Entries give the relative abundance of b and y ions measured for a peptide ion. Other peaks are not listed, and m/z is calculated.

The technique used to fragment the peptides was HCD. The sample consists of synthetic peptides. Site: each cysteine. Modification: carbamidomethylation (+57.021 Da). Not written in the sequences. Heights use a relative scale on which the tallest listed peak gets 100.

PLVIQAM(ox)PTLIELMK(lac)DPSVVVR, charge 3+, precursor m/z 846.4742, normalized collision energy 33
656.409: 100 [y6]
175.119: 53 [y1]
971.552: 41 [y8]
769.428: 31 [b7]
310.213: 27 [b3]
211.144: 25 [b2]
771.436: 21 [y7]
1102.593: 18 [y9]
1080.612: 13 [b10]
373.256: 13 [y3]
328.708: 12 [y6++]

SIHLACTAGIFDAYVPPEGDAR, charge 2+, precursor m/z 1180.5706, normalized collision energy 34
741.353: 100 [y7]
338.182: 81 [b3]
246.156: 60 [y2]
451.266: 29 [b4]
522.303: 28 [b5]
1074.521: 27 [y10]
175.119: 21 [y1]
418.204: 17 [y4]
682.334: 15 [b6]
1336.617: 15 [y12]
1506.722: 10 [y14]
644.300: 10 [y6]
1189.548: 8 [y11]
911.440: 7 [b9]

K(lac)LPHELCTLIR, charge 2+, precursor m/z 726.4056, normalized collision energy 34
175.119: 100 [y1]
314.207: 53 [b2]
288.203: 45 [y2]
411.260: 29 [b3]
502.335: 18 [y4]
548.319: 12 [b4]
401.287: 9 [y3]
677.362: 6 [b5]
790.446: 5 [b6]
582.808: 4 [b9++]

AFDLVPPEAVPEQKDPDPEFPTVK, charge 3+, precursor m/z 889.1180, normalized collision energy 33
334.140: 100 [b3]
817.445: 55 [y7]
1060.531: 41 [y19++]
444.282: 33 [y4]
1626.801: 28 [y14]
447.224: 24 [b4]
147.113: 23 [y1]
1029.525: 23 [y9]
219.113: 14 [b2]
591.350: 10 [y5]
1144.552: 9 [y10]
347.229: 9 [y3]
1012.005: 6 [y18++]
546.292: 6 [b5]
740.398: 4 [b7]
246.181: 4 [y2]

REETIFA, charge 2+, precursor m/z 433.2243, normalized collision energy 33
516.241: 100 [b4]
629.325: 93 [b5]
237.123: 50 [y2]
415.194: 20 [b3]
776.394: 10 [b6]
286.151: 4 [b2]

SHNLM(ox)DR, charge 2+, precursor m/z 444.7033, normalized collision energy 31
225.098: 100 [b2]
664.308: 66 [y5]
401.187: 33 [y6++]
175.119: 22 [y1]
339.141: 11 [b3]
550.265: 8 [y4]
452.225: 5 [b4]
437.181: 4 [y3]
290.146: 3 [y2]
714.288: 2 [b6]
599.261: 1 [b5]
801.367: 1 [y6]

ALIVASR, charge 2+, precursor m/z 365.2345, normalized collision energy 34
432.257: 100 [y4]
545.341: 87 [y5]
175.119: 83 [y1]
333.188: 54 [y3]
185.128: 43 [b2]
262.151: 6 [y2]
298.213: 4 [b3]
273.174: 3 [y5++]
658.425: 3 [y6]